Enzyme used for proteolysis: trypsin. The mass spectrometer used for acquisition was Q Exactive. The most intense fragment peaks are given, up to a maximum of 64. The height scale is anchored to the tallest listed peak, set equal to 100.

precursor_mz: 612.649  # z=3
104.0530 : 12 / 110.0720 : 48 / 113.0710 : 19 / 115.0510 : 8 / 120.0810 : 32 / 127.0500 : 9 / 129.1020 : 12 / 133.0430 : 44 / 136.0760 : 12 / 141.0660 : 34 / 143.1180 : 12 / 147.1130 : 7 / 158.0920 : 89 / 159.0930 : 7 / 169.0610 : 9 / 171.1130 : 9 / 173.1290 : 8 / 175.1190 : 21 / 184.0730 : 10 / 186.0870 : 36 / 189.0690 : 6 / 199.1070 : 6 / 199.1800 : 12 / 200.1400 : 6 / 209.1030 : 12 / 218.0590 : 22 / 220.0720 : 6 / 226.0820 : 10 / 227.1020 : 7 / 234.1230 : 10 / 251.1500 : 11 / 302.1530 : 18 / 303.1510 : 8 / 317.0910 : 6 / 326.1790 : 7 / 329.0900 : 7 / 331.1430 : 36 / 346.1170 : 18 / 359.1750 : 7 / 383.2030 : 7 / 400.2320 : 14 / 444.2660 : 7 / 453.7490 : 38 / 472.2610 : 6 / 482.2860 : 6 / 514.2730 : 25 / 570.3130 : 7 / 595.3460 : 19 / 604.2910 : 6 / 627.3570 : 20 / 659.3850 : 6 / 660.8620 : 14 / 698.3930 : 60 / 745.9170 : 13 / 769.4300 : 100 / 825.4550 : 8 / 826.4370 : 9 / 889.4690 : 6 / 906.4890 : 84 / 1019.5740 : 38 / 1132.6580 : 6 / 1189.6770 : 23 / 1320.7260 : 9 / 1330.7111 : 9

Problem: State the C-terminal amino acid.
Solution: R = arginine.

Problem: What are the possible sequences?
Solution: NAC(+57.02)GLMGLLHAAINGPAR [0.99]

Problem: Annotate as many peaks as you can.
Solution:
| m/z | ion |
|---|---|
| 175.1190 | y1 |
| 400.2320 | y4 |
| 514.2730 | y5 |
| 627.3570 | y6 |
| 698.3930 | y7 |
| 769.4300 | y8 |
| 906.4890 | y9 |
| 453.7490 | y9^2+ |
| 1019.5740 | y10 |
| 1132.6580 | y11 |
| 1189.6770 | y12 |
| 595.3460 | y12^2+ |
| 1320.7260 | y13 |
| 660.8620 | y13^2+ |
| 745.9170 | y15^2+ |
| 186.0870 | b2 |
| 346.1170 | b3 |
| 326.1790 | y3-NH3 |
| 383.2030 | y4-NH3 |
| 889.4690 | y9-NH3 |
| 169.0610 | b2-NH3 |
| 329.0900 | b3-NH3 |
| 158.0920 | a2 |
| 143.1180 | int GL-CO |
| 171.1130 | int GL |
| 189.0690 | int MG |
| 209.1030 | int HA |
| 218.0590 | int C(+57.02)G |
| 251.1500 | int LH |
| 302.1530 | int GLM |
| 331.1430 | int C(+57.02)GL |
| 359.1750 | int GLMG |
| 104.0530 | imm. M |
| 110.0720 | imm. H |
| 133.0430 | imm. C(cam) |

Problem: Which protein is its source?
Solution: Ubiquitin carboxyl-terminal hydrolase (NCU06372, V5IMH7), residues 110 to 127.